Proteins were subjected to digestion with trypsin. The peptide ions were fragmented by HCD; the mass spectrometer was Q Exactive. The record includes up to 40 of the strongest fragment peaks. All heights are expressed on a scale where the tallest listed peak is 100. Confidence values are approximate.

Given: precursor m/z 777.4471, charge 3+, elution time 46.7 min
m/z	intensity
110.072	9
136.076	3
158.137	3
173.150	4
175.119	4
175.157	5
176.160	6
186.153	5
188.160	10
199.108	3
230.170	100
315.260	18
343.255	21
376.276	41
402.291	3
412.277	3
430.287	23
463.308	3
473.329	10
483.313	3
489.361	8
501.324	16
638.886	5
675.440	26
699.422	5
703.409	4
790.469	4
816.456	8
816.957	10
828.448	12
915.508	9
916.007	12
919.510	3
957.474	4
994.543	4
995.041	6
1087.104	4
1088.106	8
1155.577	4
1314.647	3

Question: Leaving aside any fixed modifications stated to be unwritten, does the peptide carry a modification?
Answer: Yes. Reportable: a TMT 6/10/11-plex tag on the N-terminus, a TMT 6/10/11-plex tag on K9 and a TMT 6/10/11-plex tag on K14.

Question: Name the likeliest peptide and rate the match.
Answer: [TMT6plex]-ISAPTPEEK[TMT6plex]EDWIK[TMT6plex], probability 99%

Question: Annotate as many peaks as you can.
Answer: int PT at 199.108 | tag ion at 230.170 | a1 at 315.260 | b1 at 343.255 | y1 at 376.276 | a2 at 402.291 | b2-H2O at 412.277 | b2 at 430.287 | a3 at 473.329 | b3-H2O at 483.313 | y2 at 489.361 | b3 at 501.324 | y6²⁺ at 638.886 | y3 at 675.440 | b5 at 699.422 | y7²⁺ at 703.409 | y4 at 790.469 | y9²⁺ at 816.456 | y9²⁺+i at 816.957 | b11²⁺ at 828.448 | y11²⁺ at 915.508 | y11²⁺+i at 916.007 | y5 at 919.510 | int PEEK[TMT6plex]ED at 957.474 | y13²⁺ at 994.543 | y13²⁺+i at 995.041

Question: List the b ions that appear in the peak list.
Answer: b1, b2, b3, b5 and b11.

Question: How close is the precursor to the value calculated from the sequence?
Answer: The theoretical value, m/z 777.4452, yields a relative error of +2.4 ppm.

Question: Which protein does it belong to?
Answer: Cytohesin-1 (Cyth1, Q9QX11), residues 357 to 370; it is shared, with other genes numbering 1.

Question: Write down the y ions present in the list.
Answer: y1, y2, y3, y4, y5, y6, y7, y9, y11 and y13.